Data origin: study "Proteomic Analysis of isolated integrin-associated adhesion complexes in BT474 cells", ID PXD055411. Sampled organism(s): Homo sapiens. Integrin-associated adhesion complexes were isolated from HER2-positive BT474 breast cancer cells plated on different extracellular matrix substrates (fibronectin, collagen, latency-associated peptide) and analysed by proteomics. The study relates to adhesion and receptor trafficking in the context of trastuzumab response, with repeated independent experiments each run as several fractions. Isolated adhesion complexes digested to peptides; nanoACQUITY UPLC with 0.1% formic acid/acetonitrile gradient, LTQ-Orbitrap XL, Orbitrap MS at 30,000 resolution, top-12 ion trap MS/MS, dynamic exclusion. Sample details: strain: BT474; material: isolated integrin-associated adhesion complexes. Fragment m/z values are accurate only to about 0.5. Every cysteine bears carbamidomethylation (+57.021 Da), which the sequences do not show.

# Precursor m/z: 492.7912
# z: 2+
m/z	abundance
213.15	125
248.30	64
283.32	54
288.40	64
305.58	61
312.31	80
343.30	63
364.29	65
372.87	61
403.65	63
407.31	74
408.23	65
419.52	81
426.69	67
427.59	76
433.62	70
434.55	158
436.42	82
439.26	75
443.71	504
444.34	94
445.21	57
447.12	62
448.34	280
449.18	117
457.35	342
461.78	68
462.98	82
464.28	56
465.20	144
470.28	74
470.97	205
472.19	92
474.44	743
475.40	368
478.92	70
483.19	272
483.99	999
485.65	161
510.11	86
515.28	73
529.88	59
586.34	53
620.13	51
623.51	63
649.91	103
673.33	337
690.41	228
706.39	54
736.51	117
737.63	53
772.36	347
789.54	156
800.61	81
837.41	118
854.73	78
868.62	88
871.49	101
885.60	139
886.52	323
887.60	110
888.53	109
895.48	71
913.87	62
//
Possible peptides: {"VP[Oxidation]VPLNTTK": "firm"}
PTMs: oxidation on P2; Calculated mass: 983.5651 Da; Matched intensity: 28%; Cleavages seen: 4 of 8; From protein: Zinc fingers and homeoboxes protein 2 (ZHX2, Q9Y6X8); Protein positions: 258-266; Measured neutral mass: 983.568 Da
Assigned peaks: b2 = 213.15 | y2 = 248.30 | b3 = 312.31 | y8++ = 443.71 | prec-H2O++ = 483.99 | y6 = 673.33 | y7 = 772.36 | y8 = 885.60